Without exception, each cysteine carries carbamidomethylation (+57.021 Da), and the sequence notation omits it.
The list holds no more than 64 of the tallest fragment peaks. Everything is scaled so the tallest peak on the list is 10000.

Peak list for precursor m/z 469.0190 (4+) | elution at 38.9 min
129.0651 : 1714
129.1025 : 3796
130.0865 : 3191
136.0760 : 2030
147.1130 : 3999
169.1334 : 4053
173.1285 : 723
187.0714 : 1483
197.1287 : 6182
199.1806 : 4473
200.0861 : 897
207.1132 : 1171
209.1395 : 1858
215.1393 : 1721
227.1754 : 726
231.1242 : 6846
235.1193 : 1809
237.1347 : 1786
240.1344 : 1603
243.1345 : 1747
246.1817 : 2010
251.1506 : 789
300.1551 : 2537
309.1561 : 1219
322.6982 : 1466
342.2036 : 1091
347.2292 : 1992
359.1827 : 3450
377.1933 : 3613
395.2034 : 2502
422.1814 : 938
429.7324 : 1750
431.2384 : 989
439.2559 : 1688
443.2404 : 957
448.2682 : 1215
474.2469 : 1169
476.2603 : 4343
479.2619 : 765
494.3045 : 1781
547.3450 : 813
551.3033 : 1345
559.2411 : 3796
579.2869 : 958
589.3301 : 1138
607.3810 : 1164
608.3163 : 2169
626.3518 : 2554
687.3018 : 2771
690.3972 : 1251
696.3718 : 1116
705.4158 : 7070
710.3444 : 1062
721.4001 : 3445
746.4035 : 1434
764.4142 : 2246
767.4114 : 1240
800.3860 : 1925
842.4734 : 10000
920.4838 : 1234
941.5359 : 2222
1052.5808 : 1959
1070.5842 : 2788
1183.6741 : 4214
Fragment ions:
ion	m/z
y1	147.1130
y2	246.1817
y3	347.2292
y5	547.3450
y7	705.4158
y8	842.4734
y9	941.5359
y10	1070.5842
y11	1183.6741
b3	395.2034
b6	690.3972
y1-H2O	129.1025
y1-NH3	130.0865
y4-NH3++	215.1393
y10-H2O	1052.5808
b2-H2O	240.1344
b3-H2O	377.1933
b4-H2O	476.2603
int(VIE)	342.2036
int(PVIE)	439.2559
int(IEVH)	479.2619
Sequences that fit:
1) EKHVPVIEVHGTTVTVK | very strong, 99%
Modified residues: none
Formula: C84H141N23O25
Error: -0.0 ppm
Bond coverage: 10 of 16

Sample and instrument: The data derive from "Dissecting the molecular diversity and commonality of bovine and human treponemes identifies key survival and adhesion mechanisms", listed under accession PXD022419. Conditions of this sample: organism: Treponema phagedenis; material: cell pellet. Protease: trypsin. Acquisition instrument: Q Exactive.